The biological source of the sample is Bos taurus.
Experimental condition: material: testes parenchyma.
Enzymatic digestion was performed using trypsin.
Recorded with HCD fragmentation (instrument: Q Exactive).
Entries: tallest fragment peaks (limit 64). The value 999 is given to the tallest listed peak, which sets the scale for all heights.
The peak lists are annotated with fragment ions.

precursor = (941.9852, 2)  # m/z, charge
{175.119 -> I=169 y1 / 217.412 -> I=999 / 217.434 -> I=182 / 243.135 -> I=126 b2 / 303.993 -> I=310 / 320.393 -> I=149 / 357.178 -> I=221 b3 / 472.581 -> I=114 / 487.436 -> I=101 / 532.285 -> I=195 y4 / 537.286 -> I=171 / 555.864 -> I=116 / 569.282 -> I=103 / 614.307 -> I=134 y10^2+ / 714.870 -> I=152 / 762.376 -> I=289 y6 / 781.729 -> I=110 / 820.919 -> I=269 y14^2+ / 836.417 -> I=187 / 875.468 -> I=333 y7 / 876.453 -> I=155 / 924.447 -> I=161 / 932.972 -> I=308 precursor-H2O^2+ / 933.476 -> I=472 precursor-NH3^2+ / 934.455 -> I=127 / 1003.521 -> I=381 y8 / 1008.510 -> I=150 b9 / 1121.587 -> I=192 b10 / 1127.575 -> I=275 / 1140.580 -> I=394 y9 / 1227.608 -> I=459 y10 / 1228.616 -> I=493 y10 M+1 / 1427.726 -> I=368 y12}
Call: LENVSLSHQLTETQQR, secure, 99%
PTMs: none; Error: +0.7 ppm; Explained intensity: 59%; Backbone bonds with an ion: 10 of 15; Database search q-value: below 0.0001; Protein: Golgin A3 (GOLGA3, A0AAA9SFD3); Protein positions: 604-619; Precursor neutral mass: 1881.956 Da